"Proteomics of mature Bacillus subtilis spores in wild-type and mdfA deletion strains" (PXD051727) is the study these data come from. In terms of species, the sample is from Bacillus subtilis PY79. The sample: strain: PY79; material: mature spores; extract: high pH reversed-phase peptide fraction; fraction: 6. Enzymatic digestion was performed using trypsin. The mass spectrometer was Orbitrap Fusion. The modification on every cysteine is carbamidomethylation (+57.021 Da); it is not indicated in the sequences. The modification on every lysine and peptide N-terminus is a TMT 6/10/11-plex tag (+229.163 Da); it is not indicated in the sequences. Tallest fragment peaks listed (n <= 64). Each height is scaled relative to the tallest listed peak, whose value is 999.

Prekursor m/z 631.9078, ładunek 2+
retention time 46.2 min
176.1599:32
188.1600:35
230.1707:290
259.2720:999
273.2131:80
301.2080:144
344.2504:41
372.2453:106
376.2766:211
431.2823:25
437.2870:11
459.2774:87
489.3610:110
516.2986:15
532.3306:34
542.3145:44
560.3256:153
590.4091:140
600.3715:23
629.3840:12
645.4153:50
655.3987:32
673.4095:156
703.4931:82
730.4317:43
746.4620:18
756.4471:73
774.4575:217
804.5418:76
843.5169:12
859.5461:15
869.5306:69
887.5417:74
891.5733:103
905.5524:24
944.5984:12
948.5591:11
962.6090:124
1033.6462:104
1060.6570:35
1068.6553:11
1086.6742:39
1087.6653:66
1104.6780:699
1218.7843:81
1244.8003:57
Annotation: 376.2766 (y1+) | 489.3610 (y2+) | 590.4091 (y3+) | 703.4931 (y4+) | 804.5418 (y5+) | 891.5733 (y6+) | 962.6090 (y7+) | 301.2080 (b1+) | 372.2453 (b2+) | 459.2774 (b3+) | 560.3256 (b4+) | 673.4095 (b5+) | 774.4575 (b6+) | 887.5417 (b7+) | 437.2870 (y6-H2O++) | 944.5984 (y7-H2O+) | 542.3145 (b4-H2O+) | 655.3987 (b5-H2O+) | 756.4471 (b6-H2O+) | 869.5306 (b7-H2O+) | 273.2131 (a1+) | 344.2504 (a2+) | 431.2823 (a3+) | 532.3306 (a4+) | 645.4153 (a5+) | 746.4620 (a6+) | 859.5461 (a7+) | 230.1707 (intact tag)
Match: AASTLTIK
Probability: 99%
Mods: only the fixed ones | Formula: C51[13C]8H105N11[15N]2O16 | Monoisotopic mass: 1261.8011 Da | Intensity explained: 53% | Source protein: Vegetative protein 296 (sufC, P80866) | Neutral mass: 1261.801 Da